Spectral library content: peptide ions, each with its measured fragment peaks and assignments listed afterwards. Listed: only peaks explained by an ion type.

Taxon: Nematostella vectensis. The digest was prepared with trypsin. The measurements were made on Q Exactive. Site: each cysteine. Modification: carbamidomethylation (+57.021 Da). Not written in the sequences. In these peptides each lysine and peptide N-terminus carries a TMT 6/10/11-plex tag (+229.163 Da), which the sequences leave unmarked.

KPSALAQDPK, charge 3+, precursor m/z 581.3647
> 101.071 3 imm(Q);
> 230.170 36 intact tag;
> 244.092 2 internal QD;
> 256.129 2 internal PSA;
> 376.275 12 y1;
> 455.316 1 y2-H2O;
> 473.328 100 y2;
> 559.432 13 a1;
> 575.359 2 precursor-H2O^3;
> 587.427 21 b1;
> 588.354 6 y3;
> 699.386 2 y4-NH3;
> 716.412 4 y4;
> 771.512 6 b3;
> 787.448 5 y5;
> 814.554 19 a4;
> 842.548 25 b4;
> 927.637 17 a5;
> 955.632 28 b5;
> 998.674 5 a6;
> 1026.669 17 b6;
> 1126.730 4 a7;
> 1154.727 8 b7;
> 1155.653 4 y9;
> 1252.726 2 b8-NH3;
> 1269.754 41 b8
Posterior probability: 0.99

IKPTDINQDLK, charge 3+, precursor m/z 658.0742
> 101.071 2 imm(Q);
> 230.169 45 intact tag;
> 315.258 6 a1;
> 343.253 9 b1;
> 376.274 21 y1;
> 489.358 30 y2;
> 604.384 13 y3;
> 652.065 5 precursor-H2O^3;
> 671.386 2 internal KPTD;
> 672.515 7 a2;
> 700.509 21 b2;
> 715.416 2 y4-NH3;
> 732.442 7 y4;
> 798.970 2 b10^2;
> 829.461 3 y5-NH3;
> 846.485 11 y5;
> 870.616 2 a4;
> 898.610 4 b4;
> 942.543 2 y6-NH3;
> 959.568 13 y6;
> 1013.636 100 b5;
> 1074.595 2 y7;
> 1126.720 12 b6;
> 1212.768 3 a7;
> 1240.762 14 b7;
> 1255.669 2 y9-NH3;
> 1272.695 8 y9;
> 1368.819 6 b8;
> 1466.820 4 b9-NH3;
> 1483.846 23 b9;
> 1629.951 9 y10
Posterior probability: 0.99

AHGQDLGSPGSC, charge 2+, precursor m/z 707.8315
> 101.071 12 imm(Q);
> 110.071 68 imm(H);
> 133.043 10 imm(C(cam));
> 145.060 5 internal GS;
> 155.081 30 internal PG;
> 179.048 62 y1;
> 185.091 4 internal SP;
> 224.102 9 internal GSP-H2O;
> 230.169 36 intact tag;
> 242.112 42 internal GSP;
> 248.069 16 y2-H2O;
> 266.079 50 y2;
> 273.211 6 a1;
> 301.206 14 b1;
> 305.090 11 y3-H2O;
> 323.101 16 y3;
> 329.144 5 internal SPGS;
> 402.143 17 y4-H2O;
> 410.270 8 a2;
> 420.153 100 y4;
> 438.264 23 b2;
> 454.741 10 b7^2;
> 495.285 8 b3;
> 507.186 4 y5;
> 623.343 20 b4;
> 738.370 80 b5;
> 823.458 10 a6;
> 851.454 12 b6;
> 890.463 10 b7-H2O;
> 908.473 12 b7;
> 967.511 15 a8;
> 977.496 24 b8-H2O;
> 995.507 10 b8
Posterior probability: 0.99

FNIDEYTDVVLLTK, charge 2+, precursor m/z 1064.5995
> 120.081 3 imm(F);
> 136.075 10 imm(Y);
> 228.133 2 internal NI;
> 230.169 100 intact tag;
> 314.169 2 internal DVV;
> 316.148 2 internal TDV;
> 349.242 13 a1;
> 376.274 40 y1;
> 377.237 26 b1;
> 380.143 2 internal YTD;
> 459.310 2 y2-H2O;
> 463.284 6 a2;
> 477.321 40 y2;
> 491.280 34 b2;
> 576.368 16 a3;
> 590.405 33 y3;
> 604.363 12 b3;
> 703.488 27 y4;
> 719.389 47 b4;
> 802.557 15 y5;
> 820.438 4 a5;
> 848.431 26 b5;
> 901.623 14 y6;
> 983.496 4 a6;
> 1011.493 14 b6;
> 1016.651 5 y7;
> 1094.532 4 b7-H2O;
> 1112.543 5 b7;
> 1117.698 7 y8;
> 1209.558 4 b8-H2O;
> 1227.568 30 b8;
> 1280.760 4 y9;
> 1326.634 15 b9;
> 1409.812 4 y10;
> 1425.704 11 b10;
> 1524.827 3 y11;
> 1538.787 5 b11;
> 1651.866 2 b12
Posterior probability: 0.99